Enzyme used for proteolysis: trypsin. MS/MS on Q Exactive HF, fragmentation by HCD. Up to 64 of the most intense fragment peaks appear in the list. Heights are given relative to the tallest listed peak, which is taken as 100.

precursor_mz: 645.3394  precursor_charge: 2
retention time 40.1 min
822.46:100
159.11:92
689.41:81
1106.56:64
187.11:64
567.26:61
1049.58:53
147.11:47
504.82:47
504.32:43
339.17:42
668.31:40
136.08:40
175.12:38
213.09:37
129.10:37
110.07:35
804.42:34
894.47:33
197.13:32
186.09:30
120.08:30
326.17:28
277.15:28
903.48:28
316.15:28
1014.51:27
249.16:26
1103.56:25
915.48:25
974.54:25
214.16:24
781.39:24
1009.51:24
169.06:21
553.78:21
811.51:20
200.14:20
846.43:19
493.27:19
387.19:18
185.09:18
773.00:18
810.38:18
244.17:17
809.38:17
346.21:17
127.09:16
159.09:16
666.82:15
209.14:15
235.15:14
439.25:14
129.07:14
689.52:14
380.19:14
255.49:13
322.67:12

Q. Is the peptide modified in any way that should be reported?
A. No reportable modification.

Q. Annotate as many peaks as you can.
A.
147.11 y1 +K
346.21 y3 +QA
493.27 y4 +F
689.41 y6 +PV
804.42 y7 +D
903.48 y8 +V
974.54 y9 +A
1103.56 y10 +E
187.11 b2 +SV
316.15 b3 +E
387.19 b4 +A
129.10 y1-H2O
200.14 y2-H2O
159.11 a2
120.08 F immonium

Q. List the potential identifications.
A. SVEAVDPVFQAK (firm)

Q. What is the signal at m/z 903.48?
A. mz=903.48; ion=y8; description=the last 8 residues (VDPVFQAK), charge 1+

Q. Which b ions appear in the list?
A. b2, b3 and b4.

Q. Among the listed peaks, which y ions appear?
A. y1, y3, y4, y6, y7, y8, y9 and y10.